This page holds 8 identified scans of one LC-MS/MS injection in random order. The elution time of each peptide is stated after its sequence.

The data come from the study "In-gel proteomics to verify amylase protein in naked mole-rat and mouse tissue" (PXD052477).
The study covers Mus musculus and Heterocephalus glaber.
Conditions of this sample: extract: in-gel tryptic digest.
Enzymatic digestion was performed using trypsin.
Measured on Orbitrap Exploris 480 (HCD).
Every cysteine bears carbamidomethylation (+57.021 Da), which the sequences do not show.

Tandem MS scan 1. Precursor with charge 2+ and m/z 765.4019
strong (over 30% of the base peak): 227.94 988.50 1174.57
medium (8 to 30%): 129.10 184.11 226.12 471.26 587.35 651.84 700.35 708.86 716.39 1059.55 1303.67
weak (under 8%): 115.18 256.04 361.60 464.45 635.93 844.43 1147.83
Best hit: INKDAGSQEVEIAR
P(correct): 99%
Other candidates: none found
Assigned peaks: y11 = 1174.57; y9 = 988.50; y10 = 1059.55; y12^2 = 651.84; y13^2 = 708.86; y6 = 716.39; y5 = 587.35; y13-17^2 = 700.35; b4 = 471.26
Eluted at 21.5 min

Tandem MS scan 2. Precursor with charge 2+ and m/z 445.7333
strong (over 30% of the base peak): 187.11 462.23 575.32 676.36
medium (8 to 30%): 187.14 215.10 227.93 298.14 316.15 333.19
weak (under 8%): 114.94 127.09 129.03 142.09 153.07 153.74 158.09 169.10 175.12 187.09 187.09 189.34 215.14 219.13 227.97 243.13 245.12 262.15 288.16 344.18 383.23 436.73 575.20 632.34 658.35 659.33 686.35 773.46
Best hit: DVTLEASR
P(correct): 99%
Other candidates: none found
Assigned peaks: y6 = 676.36; a2 = 187.11; y4 = 462.23; y5 = 575.32; b2 = 215.10; internal-TL-28 = 187.14; y3 = 333.19; b3 = 316.15; b3-18 = 298.14; y1 = 175.12; internal-TL = 215.14; y6-18 = 658.35; internal-TLE = 344.18; y2-17 = 245.12; parent-18^2 = 436.73; y2 = 262.15; y5^2 = 288.16; y6-17 = 659.33; y1-17 = 158.09; internal-LE = 243.13
Eluted at 21.3 min

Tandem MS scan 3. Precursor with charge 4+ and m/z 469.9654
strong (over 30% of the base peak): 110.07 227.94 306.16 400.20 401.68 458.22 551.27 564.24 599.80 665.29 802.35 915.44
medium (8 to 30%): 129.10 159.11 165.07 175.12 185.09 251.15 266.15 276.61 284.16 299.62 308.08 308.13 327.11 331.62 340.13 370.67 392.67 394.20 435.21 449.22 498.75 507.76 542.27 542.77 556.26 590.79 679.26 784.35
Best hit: M[+15.9949]CKQDPSVLHTEEMR
P(correct): 99%
Other candidates: none found
Assigned peaks: y5 = 665.29; y6 = 802.35; y10^2 = 599.80; y6^2 = 401.68; imm(H) = 110.07; y9^2 = 551.27; y4 = 564.24; y7 = 915.44; y2 = 306.16; y7^2 = 458.22; y10^3 = 400.20; y9-18^2 = 542.27; internal-PSV = 284.16; y6-18^2 = 392.67; y8^2 = 507.76; internal-PS = 185.09; y3 = 435.21; y10-18^2 = 590.79; y7-18^2 = 449.22; internal-PSV-18 = 266.15; b5^2 = 340.13; y1 = 175.12; b5-17^2 = 331.62; b5 = 679.26; y6-18 = 784.35; internal-LH = 251.15; y8-18^2 = 498.75; b2 = 308.08
Eluted at 22.6 min

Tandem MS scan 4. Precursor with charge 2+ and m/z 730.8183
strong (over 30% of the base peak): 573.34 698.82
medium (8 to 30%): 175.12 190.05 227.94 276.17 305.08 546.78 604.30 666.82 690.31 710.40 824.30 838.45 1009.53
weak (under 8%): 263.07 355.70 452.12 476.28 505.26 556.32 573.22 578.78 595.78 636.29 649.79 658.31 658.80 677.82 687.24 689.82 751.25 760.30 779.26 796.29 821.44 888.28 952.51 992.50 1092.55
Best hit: [+42.0106]-M[+15.9949]DM[+15.9949]GNQHPSITR
P(correct): 99%
Other candidates: none found
Assigned peaks: y5 = 573.34; parent-64^2 = 698.82; y6 = 710.40; y9 = 1009.53; b1 = 190.05; y2 = 276.17; y10-64^2 = 546.78; b7-64 = 824.30; b2 = 305.08; y1 = 175.12; y11-64^2 = 604.30; y7 = 838.45; y10^2 = 578.78; y11^2 = 636.29; y4 = 476.28; y9-17 = 992.50; y9^2 = 505.26; y5-17 = 556.32; b6-64 = 687.24; y7-17 = 821.44; b3 = 452.12; internal-DM[+15.9949] = 263.07; y8 = 952.51; y6^2 = 355.70; b6 = 751.25; b7 = 888.28
Eluted at 17.8 min

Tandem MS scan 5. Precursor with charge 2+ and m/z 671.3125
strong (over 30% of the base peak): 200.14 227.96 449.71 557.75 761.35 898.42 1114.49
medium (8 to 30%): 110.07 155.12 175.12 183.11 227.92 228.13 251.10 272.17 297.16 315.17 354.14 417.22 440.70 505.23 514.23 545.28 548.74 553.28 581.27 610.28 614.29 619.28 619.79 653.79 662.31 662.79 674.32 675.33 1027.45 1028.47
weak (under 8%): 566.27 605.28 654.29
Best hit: NLSEHSEQNQR
P(correct): 99%
Other candidates: none found
Assigned peaks: y6 = 761.35; y9 = 1114.49; y7 = 898.42; a2 = 200.14; y7^2 = 449.71; y9^2 = 557.75; b2 = 228.13; parent-17^2 = 662.79; y8 = 1027.45; y5 = 674.32; y10^2 = 614.29; y4 = 545.28; imm(H) = 110.07; b3-18 = 297.16; y7-18^2 = 440.70; y1 = 175.12; y3 = 417.22; b5 = 581.27; internal-SEH = 354.14; y9-18^2 = 548.74; y8^2 = 514.23; parent-18^2 = 662.31; b3 = 315.17; y8-18^2 = 505.23; a5 = 553.28; y10-18^2 = 605.28
Eluted at 8.0 min

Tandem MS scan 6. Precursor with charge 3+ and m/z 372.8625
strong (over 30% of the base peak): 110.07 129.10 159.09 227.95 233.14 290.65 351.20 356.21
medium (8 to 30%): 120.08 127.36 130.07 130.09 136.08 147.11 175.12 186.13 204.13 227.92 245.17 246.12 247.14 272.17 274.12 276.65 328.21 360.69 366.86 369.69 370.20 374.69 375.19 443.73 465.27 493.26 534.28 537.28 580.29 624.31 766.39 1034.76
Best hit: RAQHSWFGK
P(correct): 99%
Other candidates: none found
Assigned peaks: imm(H) = 110.07; b3 = 356.21; y1-18 = 129.10; imm(W) = 159.09; y3 = 351.20; b5^2 = 290.65; b5 = 580.29; b4^2 = 247.14; y2 = 204.13; b4 = 493.26; a3 = 328.21; y1-17 = 130.09; y5 = 624.31; internal-SW = 274.12; imm(F) = 120.08; b6 = 766.39; parent-18^3 = 366.86; a4 = 465.27; y4 = 537.28; internal-SW-28 = 246.12; y1 = 147.11; y2-18 = 186.13; b6-18^2 = 374.69
Eluted at 20.7 min

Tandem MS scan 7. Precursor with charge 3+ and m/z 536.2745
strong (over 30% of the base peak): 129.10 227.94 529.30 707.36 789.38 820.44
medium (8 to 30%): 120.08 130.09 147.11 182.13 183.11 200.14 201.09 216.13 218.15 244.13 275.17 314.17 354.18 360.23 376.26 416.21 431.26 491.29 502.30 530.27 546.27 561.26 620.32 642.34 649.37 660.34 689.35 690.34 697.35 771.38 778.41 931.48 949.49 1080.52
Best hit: QVTDKEQEFAAAAAK
P(correct): 99%
Other candidates: none found
Assigned peaks: y1-18 = 129.10; y6 = 502.30; imm(F) = 120.08; y7 = 649.37; y1 = 147.11; a2 = 200.14; parent-18^3 = 530.27; y5 = 431.26; y2 = 218.15; y13^2 = 690.34; y1-17 = 130.09; y4 = 360.23; y5^2 = 216.13; y8 = 778.41
Probably co-isolated: SKAELMEISEDKTK, 3+, precursor 536.94. Ions: y3 = 376.26; b4 = 416.21; y4 = 491.29; b5 = 529.30; y5 = 620.32; b6 = 660.34; y6 = 707.36; b7 = 789.38; y7 = 820.44; y8 = 949.49; y9 = 1080.52
Eluted at 25.1 min

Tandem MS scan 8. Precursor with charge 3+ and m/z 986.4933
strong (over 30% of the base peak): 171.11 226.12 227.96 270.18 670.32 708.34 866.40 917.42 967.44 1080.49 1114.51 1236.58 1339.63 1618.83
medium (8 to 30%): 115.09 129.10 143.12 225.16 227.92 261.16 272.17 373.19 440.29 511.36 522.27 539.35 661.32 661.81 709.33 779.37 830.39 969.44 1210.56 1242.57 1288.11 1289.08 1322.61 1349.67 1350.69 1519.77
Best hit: GLVLGVYSKDKEDDVPQFTSAGENFNK
P(correct): 99%
Other candidates: none found
Assigned peaks: y12 = 1339.63; b3 = 270.18; y10 = 1114.51; y12^2 = 670.32; y9 = 967.44; y8 = 866.40; internal-PQ = 226.12; b15 = 1618.83; y6 = 708.34; b2 = 171.11; b5 = 440.29; y12-17^2 = 661.81; y1-18 = 129.10; y7 = 779.37; y2 = 261.16; a2 = 143.12; y11 = 1242.57; y4 = 522.27; y23^2 = 1288.11; y12-17 = 1322.61; internal-PQF = 373.19; b6 = 539.35; a6 = 511.36; y12-18^2 = 661.32; b14 = 1519.77
Eluted at 41.9 min